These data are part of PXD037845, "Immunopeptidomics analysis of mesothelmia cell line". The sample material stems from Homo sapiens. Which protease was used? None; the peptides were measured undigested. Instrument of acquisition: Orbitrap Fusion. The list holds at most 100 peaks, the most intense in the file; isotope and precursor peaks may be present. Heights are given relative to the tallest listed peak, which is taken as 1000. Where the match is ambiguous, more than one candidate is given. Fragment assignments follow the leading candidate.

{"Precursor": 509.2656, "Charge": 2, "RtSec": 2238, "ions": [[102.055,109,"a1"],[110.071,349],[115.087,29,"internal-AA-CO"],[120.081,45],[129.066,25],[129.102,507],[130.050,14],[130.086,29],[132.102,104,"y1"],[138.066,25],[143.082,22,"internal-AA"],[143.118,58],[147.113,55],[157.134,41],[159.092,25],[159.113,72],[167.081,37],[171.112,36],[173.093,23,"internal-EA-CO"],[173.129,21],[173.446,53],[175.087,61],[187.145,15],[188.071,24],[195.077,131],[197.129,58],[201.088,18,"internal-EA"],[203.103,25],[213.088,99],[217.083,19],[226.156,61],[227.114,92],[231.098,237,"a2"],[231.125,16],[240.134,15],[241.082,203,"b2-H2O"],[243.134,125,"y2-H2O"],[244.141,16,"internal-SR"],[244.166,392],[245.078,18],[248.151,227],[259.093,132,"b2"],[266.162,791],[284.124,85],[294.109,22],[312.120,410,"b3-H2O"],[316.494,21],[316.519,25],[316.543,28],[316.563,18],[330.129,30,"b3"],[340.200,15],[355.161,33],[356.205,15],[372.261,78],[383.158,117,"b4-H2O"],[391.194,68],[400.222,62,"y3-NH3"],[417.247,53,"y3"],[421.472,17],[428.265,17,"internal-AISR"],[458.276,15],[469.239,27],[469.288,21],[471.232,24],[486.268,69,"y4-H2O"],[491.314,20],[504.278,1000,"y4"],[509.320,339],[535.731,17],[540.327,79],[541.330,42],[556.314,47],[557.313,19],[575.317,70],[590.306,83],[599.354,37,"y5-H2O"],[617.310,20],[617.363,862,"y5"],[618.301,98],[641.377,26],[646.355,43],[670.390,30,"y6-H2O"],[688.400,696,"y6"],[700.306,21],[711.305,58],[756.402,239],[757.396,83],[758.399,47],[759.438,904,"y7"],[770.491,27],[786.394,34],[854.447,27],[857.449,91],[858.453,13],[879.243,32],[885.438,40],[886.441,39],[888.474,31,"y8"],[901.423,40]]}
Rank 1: EEAAISREL
Confidence: high, 99%
Modified residues: none
Formula: C42H72N12O17
Monoisotopic mass: 1016.5138 Da
Error: +2.8 ppm
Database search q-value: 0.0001
Source protein: Hamartin (TSC1, Q92574)
Taxon: Homo sapiens
Precursor neutral mass: 1016.517 Da
Order not fixed by the main ion series: R7-E8